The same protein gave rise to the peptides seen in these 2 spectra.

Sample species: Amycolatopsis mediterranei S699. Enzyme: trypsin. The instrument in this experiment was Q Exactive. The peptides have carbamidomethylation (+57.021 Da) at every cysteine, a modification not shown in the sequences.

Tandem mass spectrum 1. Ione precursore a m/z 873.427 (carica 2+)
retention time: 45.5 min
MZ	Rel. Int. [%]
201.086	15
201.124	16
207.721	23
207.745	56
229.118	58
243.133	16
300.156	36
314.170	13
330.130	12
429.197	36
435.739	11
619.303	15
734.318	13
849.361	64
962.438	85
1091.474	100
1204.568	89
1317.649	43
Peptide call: VEAELLELDDEESVR
Confidence: near certain
Annotation: 201.086 is internal EA, 201.124 is a2, 229.118 is b2, 243.133 is internal EL, 300.156 is b3, 314.170 is internal AEL, 330.130 is internal EAE, 429.197 is b4, 619.303 is y5, 849.361 is y7, 962.438 is y8, 1091.474 is y9, 1204.568 is y10, 1317.649 is y11

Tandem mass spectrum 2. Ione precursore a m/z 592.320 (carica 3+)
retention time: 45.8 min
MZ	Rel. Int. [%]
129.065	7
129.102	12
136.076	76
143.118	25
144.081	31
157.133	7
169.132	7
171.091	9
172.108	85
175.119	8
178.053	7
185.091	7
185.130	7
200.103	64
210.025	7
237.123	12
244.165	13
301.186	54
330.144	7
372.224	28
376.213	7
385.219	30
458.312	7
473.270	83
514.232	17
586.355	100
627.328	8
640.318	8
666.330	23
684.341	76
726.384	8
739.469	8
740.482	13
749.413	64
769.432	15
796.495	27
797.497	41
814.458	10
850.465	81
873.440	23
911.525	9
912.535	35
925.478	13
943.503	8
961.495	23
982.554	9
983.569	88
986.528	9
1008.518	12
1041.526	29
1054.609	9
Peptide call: AGFHTLGLQTYLTAGPK
Confidence: near certain
Annotation: 129.065 is b2, 129.102 is y1-H2O, 136.076 is immonium Y, 244.165 is y2, 301.186 is y3, 372.224 is y4, 473.270 is y5, 514.232 is b5, 586.355 is y6, 627.328 is b6, 666.330 is b7-H2O, 684.341 is b7, 749.413 is y7, 850.465 is y8, 925.478 is b9, 961.495 is y9-NH3, 1008.518 is b10-H2O

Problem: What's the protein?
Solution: Ribosome-binding ATPase YchF (ychF, A0A9R0P5J1).

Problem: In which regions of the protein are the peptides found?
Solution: VEAELLELDDEESVR (236-250), AGFHTLGLQTYLTAGPK (269-285).

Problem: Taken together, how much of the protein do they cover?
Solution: 32 of the 360 residues, or 9%.